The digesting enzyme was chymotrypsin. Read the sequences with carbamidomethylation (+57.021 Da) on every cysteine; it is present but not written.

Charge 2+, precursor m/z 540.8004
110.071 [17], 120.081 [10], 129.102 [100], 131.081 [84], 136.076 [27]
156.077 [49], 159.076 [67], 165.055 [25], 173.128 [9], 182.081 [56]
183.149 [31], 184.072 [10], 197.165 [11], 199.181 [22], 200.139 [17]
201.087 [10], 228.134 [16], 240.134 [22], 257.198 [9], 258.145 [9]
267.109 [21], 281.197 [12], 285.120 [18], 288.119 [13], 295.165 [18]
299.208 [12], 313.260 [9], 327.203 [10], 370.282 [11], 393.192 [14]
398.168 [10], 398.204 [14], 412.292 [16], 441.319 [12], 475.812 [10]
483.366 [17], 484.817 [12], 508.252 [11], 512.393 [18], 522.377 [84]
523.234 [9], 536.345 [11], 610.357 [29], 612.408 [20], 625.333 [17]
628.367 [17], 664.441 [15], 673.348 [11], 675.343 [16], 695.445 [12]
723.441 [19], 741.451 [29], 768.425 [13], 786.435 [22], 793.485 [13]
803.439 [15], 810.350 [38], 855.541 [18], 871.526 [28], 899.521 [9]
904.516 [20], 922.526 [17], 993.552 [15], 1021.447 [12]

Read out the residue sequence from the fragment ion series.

The neutral mass calculated from the precursor m/z 540.8004 and charge 2+ is 1079.586 Da.

For the y series, read from the C-terminus and start from water plus a proton (19.018):
y1 182.081: +163.063 = Y
y2 295.165: +113.084 = L/I
y4 536.345: +241.180 = a gap that may be K + L/I (this step gives no order)
y5 664.441: +128.096 = K
y6 793.485: +129.044 = E
y7 922.526: +129.041 = E
Going from the last y ion to the whole peptide (MH+): 158.07 = a gap that may be A + S, or G + T (this step gives no order)

Starting from a proton (1.007), the b series reads from the N-terminus:
b2 159.076: +158.069 = a gap that may be A + S, or G + T (this step gives no order)
b3 288.119: +129.043 = E
b ion 673.348: +385.229 = an unassigned stretch
b ion 786.435: +113.087 = L/I
b ion 899.521: +113.086 = L/I
Between the last b ion and the whole peptide (MH+ - H2O): 163.06 = Y

Between the cleavages of b 673.348 and y 536.345, by the precursor mass: 128.09 = K

What the steps support is <gap 158.069>EEKKLLY; they leave the rest open. L = Leu or Ile.

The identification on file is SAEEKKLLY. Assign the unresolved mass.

158.069 = SA (calculated 158.069)
The peptide's calculated mass is 1079.586 Da.

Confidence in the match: near certain, 99%
Matched peaks:
a2+	131.081
Y immonium	136.076
b2+	159.076
y1+	182.081
b3+	288.119
y2+	295.165
int. KKL	370.282
int. KKLL	483.366
y4+	536.345
y5+	664.441
b6+	673.348
b7-H2O+	768.425
b7+	786.435
y6+	793.485
a8+	871.526
b8+	899.521
y7-H2O+	904.516
y7+	922.526